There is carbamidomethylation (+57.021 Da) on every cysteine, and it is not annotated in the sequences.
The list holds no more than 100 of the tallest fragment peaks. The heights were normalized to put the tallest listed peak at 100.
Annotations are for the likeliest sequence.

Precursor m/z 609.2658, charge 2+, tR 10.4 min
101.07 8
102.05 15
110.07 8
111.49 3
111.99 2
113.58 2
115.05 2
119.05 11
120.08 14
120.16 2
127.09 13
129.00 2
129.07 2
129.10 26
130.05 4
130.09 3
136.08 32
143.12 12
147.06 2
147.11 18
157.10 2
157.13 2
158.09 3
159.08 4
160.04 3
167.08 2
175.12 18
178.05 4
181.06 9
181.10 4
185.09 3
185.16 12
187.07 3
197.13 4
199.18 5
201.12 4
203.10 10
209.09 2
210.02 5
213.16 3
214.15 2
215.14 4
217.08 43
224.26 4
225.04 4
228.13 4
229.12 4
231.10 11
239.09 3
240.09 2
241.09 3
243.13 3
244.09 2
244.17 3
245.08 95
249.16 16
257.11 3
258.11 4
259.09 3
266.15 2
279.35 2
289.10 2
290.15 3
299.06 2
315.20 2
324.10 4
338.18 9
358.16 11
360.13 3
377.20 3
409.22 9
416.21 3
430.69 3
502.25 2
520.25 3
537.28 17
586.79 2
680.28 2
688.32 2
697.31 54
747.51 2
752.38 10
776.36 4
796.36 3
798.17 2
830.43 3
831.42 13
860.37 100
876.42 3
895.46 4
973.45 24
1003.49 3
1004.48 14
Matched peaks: y6 = 860.37; b2 = 245.08; y5 = 697.31; a2 = 217.08; Y immonium = 136.08; y7 = 973.45; y1 = 175.12; y4 = 537.28; E immonium = 102.05; b3 = 358.16; y3 = 409.22; y2 = 338.18; Q immonium = 101.07; internal-EI-CO = 215.14; internal-YC = 324.10; y6(2+) = 430.69; y1-NH3 = 158.09; internal-CQA = 360.13; internal-EI = 243.13; y4-NH3 = 520.25; internal-CQ = 289.10; y5-NH3 = 680.28
Peptide candidates:
1. DEIYCQAYR: 99%
Calculated mass: 1216.5183 Da; Matched intensity: 56%; Backbone bonds with an ion: 7 of 8; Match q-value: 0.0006; Source protein: Myosin-I heavy chain (myoI, Q9U1M8); Location: 1955-1963; Taxon: Dictyostelium discoideum

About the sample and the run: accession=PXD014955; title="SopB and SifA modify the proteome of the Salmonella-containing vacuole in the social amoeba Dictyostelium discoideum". Organisms in this study: Dictyostelium discoideum and Salmonella enterica subsp. enterica serovar Typhimurium str. 14028S. Recorded for this sample: fraction: gel slice 2. Peptides were generated by digestion with trypsin. Mass spectrometer: Q Exactive. Fragmentation method: HCD.